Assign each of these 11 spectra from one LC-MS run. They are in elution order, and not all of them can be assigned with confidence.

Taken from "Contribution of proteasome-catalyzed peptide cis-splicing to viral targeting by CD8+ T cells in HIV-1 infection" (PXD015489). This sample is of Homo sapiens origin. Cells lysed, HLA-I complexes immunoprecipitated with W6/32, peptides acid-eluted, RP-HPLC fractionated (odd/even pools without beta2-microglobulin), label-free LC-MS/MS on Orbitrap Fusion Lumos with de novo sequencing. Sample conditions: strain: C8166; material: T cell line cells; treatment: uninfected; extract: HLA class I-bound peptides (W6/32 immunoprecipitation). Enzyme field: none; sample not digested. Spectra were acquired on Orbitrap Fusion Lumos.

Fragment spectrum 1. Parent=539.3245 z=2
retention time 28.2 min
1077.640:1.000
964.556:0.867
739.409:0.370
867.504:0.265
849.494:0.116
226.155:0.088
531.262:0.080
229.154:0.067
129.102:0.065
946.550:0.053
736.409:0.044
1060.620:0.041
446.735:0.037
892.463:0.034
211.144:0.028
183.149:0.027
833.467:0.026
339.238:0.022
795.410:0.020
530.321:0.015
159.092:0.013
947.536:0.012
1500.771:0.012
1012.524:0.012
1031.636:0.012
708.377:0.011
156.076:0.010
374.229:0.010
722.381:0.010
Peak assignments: 229.15 = y2 +PL; 867.50 = y8; 964.56 = y9 +P; 211.14 = b2 +LP; 849.49 = b8; 946.55 = b9 +P; 947.54 = y9-NH3; 183.15 = a2; 530.32 = prec-H2O²⁺; 1077.64 = prec
Best hit: LPGPISRQPL (85%)
Theoretical neutral mass: 1076.6342 Da | Mass error: +0.2 ppm | Cleavages seen: 4 of 9 | Taxon: Homo sapiens | Stretches of unproven order: G3-Q8

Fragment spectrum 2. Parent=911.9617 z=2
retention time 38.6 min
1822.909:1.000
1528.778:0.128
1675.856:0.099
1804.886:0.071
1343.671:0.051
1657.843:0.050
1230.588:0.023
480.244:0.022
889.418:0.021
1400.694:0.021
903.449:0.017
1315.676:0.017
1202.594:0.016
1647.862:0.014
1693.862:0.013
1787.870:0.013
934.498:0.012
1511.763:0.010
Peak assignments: 480.24 = y4; 934.50 = y8; 889.42 = b8; 1230.59 = b11 +NNL; 1343.67 = b12 +L; 1400.69 = b13 +G; 1528.78 = b14 +K; 1675.86 = b15 +F; 1511.76 = b14-NH3; 1657.84 = b15-H2O; 1202.59 = a11; 1315.68 = a12; 1647.86 = a15; 903.45 = prec-NH3²⁺; 1822.91 = prec
Best hit: GERAMTKDNNLLGKFE (90%)
Theoretical neutral mass: 1821.9043 Da | Mass error: +2.5 ppm | Cleavages seen: 6 of 15 | Taxon: Homo sapiens | Stretches of unproven order: G1-D8, N9-L11

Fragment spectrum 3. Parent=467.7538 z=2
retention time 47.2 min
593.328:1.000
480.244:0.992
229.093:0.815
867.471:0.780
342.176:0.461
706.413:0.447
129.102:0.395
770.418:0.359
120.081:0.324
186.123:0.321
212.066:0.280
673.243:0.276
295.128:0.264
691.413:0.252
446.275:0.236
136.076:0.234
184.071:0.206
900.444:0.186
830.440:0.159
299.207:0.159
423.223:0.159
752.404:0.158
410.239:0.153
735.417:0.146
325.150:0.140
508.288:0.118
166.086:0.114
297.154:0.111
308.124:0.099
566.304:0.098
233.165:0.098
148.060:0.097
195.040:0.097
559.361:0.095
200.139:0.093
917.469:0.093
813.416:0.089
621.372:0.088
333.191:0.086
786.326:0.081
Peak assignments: 148.06 = y1 +E; 295.13 = y2 +F; 423.22 = y3 +K; 480.24 = y4 +G; 593.33 = y5 +L; 706.41 = y6 +L; 229.09 = b2 +NN; 342.18 = b3 +L; 212.07 = b2-NH3; 325.15 = b3-NH3; 770.42 = b7-NH3; 186.12 = internal GK; 299.21 = internal LGK; 333.19 = internal GKF; 446.28 = internal LGKF; 120.08 = Imm-F
Best hit: NNLLGKFE (98%)
Theoretical neutral mass: 933.4920 Da | Mass error: +1.1 ppm | Cleavages seen: 6 of 7 | Taxon: Homo sapiens | Stretches of unproven order: none

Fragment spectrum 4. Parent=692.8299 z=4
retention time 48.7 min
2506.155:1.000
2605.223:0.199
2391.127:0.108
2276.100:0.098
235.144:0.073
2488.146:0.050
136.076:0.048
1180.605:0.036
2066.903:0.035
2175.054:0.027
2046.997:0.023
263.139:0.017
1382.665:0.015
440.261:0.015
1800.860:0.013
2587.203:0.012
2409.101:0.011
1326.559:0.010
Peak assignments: 440.26 = y4; 1180.61 = y11; 1382.67 = y13 +SD; 1800.86 = y16 +RFD; 2047.00 = y18 +FV; 2175.05 = y19 +Q; 2276.10 = y20 +T; 2391.13 = y21 +D; 2506.16 = y22 +D; 2605.22 = y23 +V; 263.14 = b2 +YV; 2488.15 = y22-H2O; 2587.20 = y23-H2O; 235.14 = a2; 136.08 = Imm-Y
Best hit: YVDDTQFVRFDSDAASPREEPRAP (90%)
Theoretical neutral mass: 2767.2838 Da | Mass error: +2.4 ppm | Cleavages seen: 10 of 23 | Taxon: Homo sapiens | Stretches of unproven order: F7-V8, R9-D11, S12-D13, A14-E20, P21-P24

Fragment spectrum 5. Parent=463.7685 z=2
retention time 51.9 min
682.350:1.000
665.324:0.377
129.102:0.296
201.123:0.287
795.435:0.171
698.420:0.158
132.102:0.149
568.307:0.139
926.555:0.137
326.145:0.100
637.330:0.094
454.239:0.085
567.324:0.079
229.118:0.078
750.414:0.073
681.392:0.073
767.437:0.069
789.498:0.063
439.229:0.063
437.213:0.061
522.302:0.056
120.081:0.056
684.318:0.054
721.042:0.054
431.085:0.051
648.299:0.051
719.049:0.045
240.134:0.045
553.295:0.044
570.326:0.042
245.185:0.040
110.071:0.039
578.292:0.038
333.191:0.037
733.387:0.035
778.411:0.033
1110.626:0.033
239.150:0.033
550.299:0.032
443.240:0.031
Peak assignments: 132.10 = y1 +L; 245.19 = y2 +L; 570.33 = y5 +PNN; 698.42 = y6 +K; 229.12 = b2 +DL; 568.31 = b5 +KPN; 682.35 = b6 +N; 795.44 = b7 +L; 553.30 = y5-NH3; 681.39 = y6-NH3; 550.30 = b5-H2O; 665.32 = b6-NH3; 778.41 = b7-NH3; 201.12 = a2; 767.44 = a7; 326.15 = internal PNN; 439.23 = internal PNNL; 454.24 = internal KPNN
Best hit: DLKPNNLL (95%)
Theoretical neutral mass: 925.5233 Da | Mass error: -0.9 ppm | Cleavages seen: 5 of 7 | Taxon: Homo sapiens | Stretches of unproven order: D1-L2, P4-N5

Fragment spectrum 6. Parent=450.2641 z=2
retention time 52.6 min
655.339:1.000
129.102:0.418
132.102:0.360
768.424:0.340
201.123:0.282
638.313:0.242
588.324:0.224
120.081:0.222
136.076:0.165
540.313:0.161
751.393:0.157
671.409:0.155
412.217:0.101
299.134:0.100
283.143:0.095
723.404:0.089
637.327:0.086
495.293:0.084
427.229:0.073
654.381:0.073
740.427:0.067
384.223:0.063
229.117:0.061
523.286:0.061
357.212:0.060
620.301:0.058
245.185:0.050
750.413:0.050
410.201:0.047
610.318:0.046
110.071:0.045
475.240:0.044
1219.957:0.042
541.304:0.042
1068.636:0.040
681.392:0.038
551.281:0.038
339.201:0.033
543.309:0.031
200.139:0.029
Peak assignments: 132.10 = y1 +L; 245.19 = y2 +I; 543.31 = y5 +PSN; 671.41 = y6 +K; 229.12 = b2 +DL; 357.21 = b3 +K; 655.34 = b6 +PSN; 768.42 = b7 +I; 654.38 = y6-NH3; 339.20 = b3-H2O; 523.29 = b5-H2O; 637.33 = b6-H2O; 638.31 = b6-NH3; 750.41 = b7-H2O; 751.39 = b7-NH3; 201.12 = a2; 740.43 = a7; 299.13 = internal PSN; 412.22 = internal PSNI; 427.23 = internal KPSN
Best hit: DLKPSNIL (40%); DLKPSNLL (25%); DIKPSNLL (15%)
Leucine and isoleucine cannot be told apart here.

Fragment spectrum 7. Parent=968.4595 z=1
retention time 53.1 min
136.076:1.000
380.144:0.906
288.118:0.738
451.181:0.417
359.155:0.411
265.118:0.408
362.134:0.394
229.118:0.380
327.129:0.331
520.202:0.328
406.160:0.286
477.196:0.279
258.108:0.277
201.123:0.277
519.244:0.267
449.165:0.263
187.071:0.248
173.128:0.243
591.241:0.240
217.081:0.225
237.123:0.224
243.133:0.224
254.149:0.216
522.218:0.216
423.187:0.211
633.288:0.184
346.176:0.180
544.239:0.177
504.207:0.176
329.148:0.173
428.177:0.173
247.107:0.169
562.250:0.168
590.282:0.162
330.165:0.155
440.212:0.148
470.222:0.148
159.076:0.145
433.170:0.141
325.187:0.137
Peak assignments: 265.12 = b2 +YT; 380.14 = b3 +D; 451.18 = b4 +A; 522.22 = b5 +A; 229.12 = y2-H2O; 433.17 = b4-H2O; 504.21 = b5-H2O; 591.24 = b6-H2O; 237.12 = a2; 423.19 = a4; 258.11 = internal DAA; 288.12 = internal TDA; 330.17 = internal SLE; 359.16 = internal TDAA; 136.08 = Imm-Y
Best hit: YTDAASLEV (90%)
Theoretical neutral mass: 967.4498 Da | Mass error: +2.5 ppm | Cleavages seen: 4 of 8 | Taxon: Homo sapiens | Stretches of unproven order: Y1-T2, S6-V9

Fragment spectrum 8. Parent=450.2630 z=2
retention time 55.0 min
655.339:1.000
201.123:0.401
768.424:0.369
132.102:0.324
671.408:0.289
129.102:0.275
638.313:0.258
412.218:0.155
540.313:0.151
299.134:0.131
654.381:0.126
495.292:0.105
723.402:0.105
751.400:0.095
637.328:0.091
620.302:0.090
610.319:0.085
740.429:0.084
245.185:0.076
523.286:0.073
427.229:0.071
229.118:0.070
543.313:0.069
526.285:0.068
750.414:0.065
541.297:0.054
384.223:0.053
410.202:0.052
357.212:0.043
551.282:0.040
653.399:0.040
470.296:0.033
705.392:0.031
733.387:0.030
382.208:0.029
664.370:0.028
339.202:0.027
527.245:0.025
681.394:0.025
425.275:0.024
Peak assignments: 132.10 = y1 +L; 245.19 = y2 +I; 543.31 = y5 +PSN; 671.41 = y6 +K; 229.12 = b2 +DL; 357.21 = b3 +K; 541.30 = b5 +PS; 655.34 = b6 +N; 768.42 = b7 +I; 526.29 = y5-NH3; 653.40 = y6-H2O; 654.38 = y6-NH3; 339.20 = b3-H2O; 523.29 = b5-H2O; 637.33 = b6-H2O; 638.31 = b6-NH3; 750.41 = b7-H2O; 751.40 = b7-NH3; 201.12 = a2; 740.43 = a7; 299.13 = internal PSN; 412.22 = internal PSNI; 427.23 = internal KPSN
Best hit: DLKPSNIL (40%); DLKPSNLL (30%); DIKPSNLL (15%)
Leucine and isoleucine cannot be told apart here.

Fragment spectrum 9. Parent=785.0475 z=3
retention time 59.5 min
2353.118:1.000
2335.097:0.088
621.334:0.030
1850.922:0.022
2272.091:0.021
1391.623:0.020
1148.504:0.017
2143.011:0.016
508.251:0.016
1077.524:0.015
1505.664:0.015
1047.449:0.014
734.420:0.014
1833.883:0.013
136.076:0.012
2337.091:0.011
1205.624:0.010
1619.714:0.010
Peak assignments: 508.25 = y4; 621.33 = y5 +L; 734.42 = y6 +L; 1077.52 = y9 +DNN; 1205.62 = y10 +K; 1850.92 = y16; 2143.01 = y18 +YE; 1047.45 = b9; 1148.50 = b10 +T; 1391.62 = b12 +KD; 1505.66 = b13 +N; 1619.71 = b14 +N; 1833.88 = y16-NH3; 2353.12 = prec; 136.08 = Imm-Y
Best hit: (pyro)-QVYEGERAMTKDNNLLGRFE (99%)
Theoretical neutral mass: 2352.1168 Da | Mass error: +1.6 ppm | Cleavages seen: 10 of 19 | Stretches of unproven order: Q1-V2, Y3-E4, G5-M9, G17-E20

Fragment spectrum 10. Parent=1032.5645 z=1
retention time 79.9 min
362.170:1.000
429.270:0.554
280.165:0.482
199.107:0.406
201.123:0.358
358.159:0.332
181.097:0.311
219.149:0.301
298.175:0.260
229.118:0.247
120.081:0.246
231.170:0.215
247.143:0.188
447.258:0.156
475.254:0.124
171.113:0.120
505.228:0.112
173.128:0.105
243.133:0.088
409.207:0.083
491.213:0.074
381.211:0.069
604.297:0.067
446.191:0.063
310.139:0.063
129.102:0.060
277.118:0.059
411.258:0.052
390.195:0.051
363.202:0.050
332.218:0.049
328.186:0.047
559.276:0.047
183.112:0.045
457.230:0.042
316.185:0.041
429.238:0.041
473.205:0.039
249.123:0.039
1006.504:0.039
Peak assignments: 231.17 = y2 +VI; 332.22 = y3 +T; 429.27 = y4 +P; 247.14 = b2 +FV; 362.17 = b3 +D; 475.25 = b4 +L; 604.30 = b5 +E; 411.26 = y4-H2O; 219.15 = a2; 447.26 = a4; 171.11 = internal PT-CO; 173.13 = internal TV-CO; 181.10 = internal PT-H2O; 183.11 = internal TV-H2O; 199.11 = internal PT; 201.12 = internal TV; 229.12 = internal DL; 243.13 = internal LE; 280.17 = internal PTV-H2O; 298.18 = internal PTV; 328.19 = internal VDL; 358.16 = internal DLE; 457.23 = internal VDLE; 120.08 = Imm-F
Best hit: FVDLEPTVI (95%)
Theoretical neutral mass: 1031.5539 Da | Mass error: +3.2 ppm | Cleavages seen: 6 of 8 | Stretches of unproven order: F1-V2, V8-I9

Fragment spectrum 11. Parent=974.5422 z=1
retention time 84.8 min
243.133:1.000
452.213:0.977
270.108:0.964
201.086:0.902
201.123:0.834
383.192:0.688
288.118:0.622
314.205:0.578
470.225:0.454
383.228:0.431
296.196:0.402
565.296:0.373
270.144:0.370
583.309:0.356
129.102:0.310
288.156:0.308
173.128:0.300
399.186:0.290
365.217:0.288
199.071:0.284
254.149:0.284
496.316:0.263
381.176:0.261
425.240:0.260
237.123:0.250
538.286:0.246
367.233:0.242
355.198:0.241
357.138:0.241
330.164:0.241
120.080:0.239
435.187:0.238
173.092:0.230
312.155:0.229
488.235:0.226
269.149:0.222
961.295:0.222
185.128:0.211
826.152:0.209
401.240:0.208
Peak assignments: 201.09 = b2 +AE; 288.12 = b3 +S; 488.24 = b5 +IS; 243.13 = y2-H2O; 383.19 = b4-H2O; 470.23 = b5-H2O; 583.31 = b6-H2O; 173.09 = a2; 270.14 = internal SIS-H2O; 288.16 = internal SIS; 296.20 = internal ISL-H2O; 312.16 = internal ESI-H2O; 314.21 = internal ISL; 330.16 = internal ESI; 401.24 = internal SISL
Best hit: AESISLLEL (90%)
Theoretical neutral mass: 973.5332 Da | Mass error: +1.8 ppm | Cleavages seen: 3 of 8 | Taxon: Homo sapiens | Stretches of unproven order: A1-E2, I4-S5, L6-L9